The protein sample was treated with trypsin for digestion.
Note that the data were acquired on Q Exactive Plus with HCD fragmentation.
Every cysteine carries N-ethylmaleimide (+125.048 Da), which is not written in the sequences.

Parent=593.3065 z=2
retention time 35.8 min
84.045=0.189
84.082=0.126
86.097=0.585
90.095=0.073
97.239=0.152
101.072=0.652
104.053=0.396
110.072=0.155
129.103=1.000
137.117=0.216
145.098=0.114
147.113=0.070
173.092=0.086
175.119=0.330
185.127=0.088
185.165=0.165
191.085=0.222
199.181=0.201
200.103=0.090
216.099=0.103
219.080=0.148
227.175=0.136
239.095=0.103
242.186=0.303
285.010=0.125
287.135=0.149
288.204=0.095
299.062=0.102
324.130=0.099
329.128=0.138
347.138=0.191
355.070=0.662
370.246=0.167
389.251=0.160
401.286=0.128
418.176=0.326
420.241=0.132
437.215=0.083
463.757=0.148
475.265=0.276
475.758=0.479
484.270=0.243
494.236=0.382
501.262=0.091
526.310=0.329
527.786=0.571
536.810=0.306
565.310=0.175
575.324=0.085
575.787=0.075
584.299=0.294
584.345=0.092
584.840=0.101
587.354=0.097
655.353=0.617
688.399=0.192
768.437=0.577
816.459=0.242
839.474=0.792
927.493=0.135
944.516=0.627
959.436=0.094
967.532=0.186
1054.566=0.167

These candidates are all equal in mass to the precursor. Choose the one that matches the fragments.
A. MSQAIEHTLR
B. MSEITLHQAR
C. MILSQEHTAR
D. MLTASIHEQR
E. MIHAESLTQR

A = MSQAIEHTLR. Totals of matched b and y ions: 15 for A, 6 for B, 4 for C, 3 for D and 3 for E.

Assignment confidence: 0.99
Assigned peaks: {"175.119": "y_1", "288.204": "y_2", "389.251": "y_3", "526.310": "y_4", "655.353": "y_5", "768.437": "y_6", "839.474": "y_7", "420.241": "y_7++", "967.532": "y_8", "484.270": "y_8++", "1054.566": "y_9", "527.786": "y_9++", "219.080": "b_2", "347.138": "b_3", "418.176": "b_4", "475.265": "y_8-H2O++", "475.758": "y_8-NH3++", "329.128": "b_3-H2O", "191.085": "a_2", "584.299": "precursor-H2O++", "185.127": "AI internal", "200.103": "QA internal", "216.099": "SQ internal", "287.135": "SQA internal", "84.045": "E-H2O immonium", "86.097": "L/I immonium", "101.072": "Q immonium", "104.053": "M immonium", "110.072": "H immonium"}